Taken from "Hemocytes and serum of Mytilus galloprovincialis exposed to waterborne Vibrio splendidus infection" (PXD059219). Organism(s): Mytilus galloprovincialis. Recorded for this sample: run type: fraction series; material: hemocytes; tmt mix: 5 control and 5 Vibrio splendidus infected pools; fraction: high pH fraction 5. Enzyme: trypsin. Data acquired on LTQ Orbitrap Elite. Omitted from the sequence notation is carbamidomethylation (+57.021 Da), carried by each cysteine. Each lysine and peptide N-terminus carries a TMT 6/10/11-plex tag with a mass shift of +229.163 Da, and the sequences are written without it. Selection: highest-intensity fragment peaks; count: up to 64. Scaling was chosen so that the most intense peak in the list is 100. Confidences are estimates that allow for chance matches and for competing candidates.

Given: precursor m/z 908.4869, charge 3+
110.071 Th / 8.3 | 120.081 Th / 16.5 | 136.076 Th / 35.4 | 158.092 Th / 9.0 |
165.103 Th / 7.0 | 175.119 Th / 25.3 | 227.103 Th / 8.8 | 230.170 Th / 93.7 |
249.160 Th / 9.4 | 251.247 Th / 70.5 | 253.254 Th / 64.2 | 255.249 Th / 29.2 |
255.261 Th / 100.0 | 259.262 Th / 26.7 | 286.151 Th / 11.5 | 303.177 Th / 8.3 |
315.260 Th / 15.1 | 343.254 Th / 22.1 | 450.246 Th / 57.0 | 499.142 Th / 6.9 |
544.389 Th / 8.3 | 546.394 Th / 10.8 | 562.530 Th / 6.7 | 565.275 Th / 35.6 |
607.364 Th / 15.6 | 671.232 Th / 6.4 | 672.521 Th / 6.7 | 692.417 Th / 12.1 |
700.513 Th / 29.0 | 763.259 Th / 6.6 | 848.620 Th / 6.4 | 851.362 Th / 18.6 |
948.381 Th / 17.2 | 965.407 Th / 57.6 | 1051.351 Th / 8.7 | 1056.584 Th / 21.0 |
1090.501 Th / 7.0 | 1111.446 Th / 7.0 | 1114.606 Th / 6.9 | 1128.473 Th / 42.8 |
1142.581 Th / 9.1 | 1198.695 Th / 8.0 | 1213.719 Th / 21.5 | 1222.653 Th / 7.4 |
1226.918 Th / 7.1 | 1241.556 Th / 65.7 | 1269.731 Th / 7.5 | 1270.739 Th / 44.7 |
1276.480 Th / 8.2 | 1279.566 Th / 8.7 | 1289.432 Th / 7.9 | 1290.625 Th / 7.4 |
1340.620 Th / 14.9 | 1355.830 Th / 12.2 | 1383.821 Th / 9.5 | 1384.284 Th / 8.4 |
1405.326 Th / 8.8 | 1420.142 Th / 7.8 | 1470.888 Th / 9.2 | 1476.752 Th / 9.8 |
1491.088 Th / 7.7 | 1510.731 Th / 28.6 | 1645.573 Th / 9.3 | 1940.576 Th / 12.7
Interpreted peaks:
y(1) 175.12
y(2) 303.18
y(3) 450.25
y(4) 565.28
y(7) 851.36
y(8) 965.41
y(9) 1128.47
y(10) 1241.56
y(11) 1340.62
y(13) 1510.73
b(1) 343.25
b(2) 700.51
b(7) 1213.72
b(7)++ 607.36
b(8) 1270.74
b(9) 1383.82
b(9)++ 692.42
y(1)-NH3 158.09
y(2)-NH3 286.15
y(8)-NH3 948.38
y(9)-NH3 1111.45
a(1) 315.26
a(2) 672.52
a(9) 1355.83
int. PE 227.10
immonium F 120.08
immonium Y 136.08
intact tag 230.17
Call: LKPEATDGLVLYNGNDDFQR
Confidence: 99%
Chemical formula: C115[13C]8H193N29[15N]2O38
Calculated monoisotopic mass: 2722.4332 Da
Precursor mass error: +2.1 ppm
Share of listed intensity explained: 57%
Cleavages seen: 13 of 19
Protein: Heparan sulfate proteoglycan 2 (Perlecan) (MGAL_10B066868, A0A8B6E7A6)
Protein positions: 1006-1025
Taxon: Mytilus galloprovincialis
Precursor neutral mass: 2722.439 Da